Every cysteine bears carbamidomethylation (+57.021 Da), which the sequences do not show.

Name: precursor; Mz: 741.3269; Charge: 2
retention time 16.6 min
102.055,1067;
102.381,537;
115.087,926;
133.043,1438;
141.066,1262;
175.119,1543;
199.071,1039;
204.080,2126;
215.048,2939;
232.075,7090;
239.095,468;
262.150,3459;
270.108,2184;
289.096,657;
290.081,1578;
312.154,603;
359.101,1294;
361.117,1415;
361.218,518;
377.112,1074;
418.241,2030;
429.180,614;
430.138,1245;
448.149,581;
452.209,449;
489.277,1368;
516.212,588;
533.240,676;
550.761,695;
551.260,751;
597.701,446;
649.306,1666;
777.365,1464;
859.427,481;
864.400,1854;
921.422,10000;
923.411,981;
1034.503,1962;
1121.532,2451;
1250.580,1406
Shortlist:
#1 ACESLGSQCAGVSR [0.99]
Chemical formula: C56H96N20O23S2
Backbone bonds with an ion: 12 of 13
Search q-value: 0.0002
Order not shown by the fragments: A1-C2
Identified fragments: imm E = 102.055, imm C(cam) = 133.043, y1 = 175.119, a2 = 204.080, b2 = 232.075, y2 = 262.150, QC internal = 289.096, CE internal = 290.081, CES-H2O internal = 359.101, b3 = 361.117, y3 = 361.218, CES internal = 377.112, y4 = 418.241, b4-H2O = 430.138, b4 = 448.149, y9-H2O(2+) = 452.209, y5 = 489.277, y6 = 649.306, y7 = 777.365, y8 = 864.400, y9 = 921.422, y10 = 1034.503, y11 = 1121.532, y12 = 1250.580

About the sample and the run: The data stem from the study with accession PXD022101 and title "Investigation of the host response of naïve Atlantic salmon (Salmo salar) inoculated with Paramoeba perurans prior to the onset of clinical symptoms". Sample organism: Salmo salar. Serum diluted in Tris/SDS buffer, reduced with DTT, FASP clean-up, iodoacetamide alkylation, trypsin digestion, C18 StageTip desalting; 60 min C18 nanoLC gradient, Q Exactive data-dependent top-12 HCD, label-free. Experimental condition: material: blood serum. The enzyme used for digestion was trypsin. Measured on Q Exactive (HCD).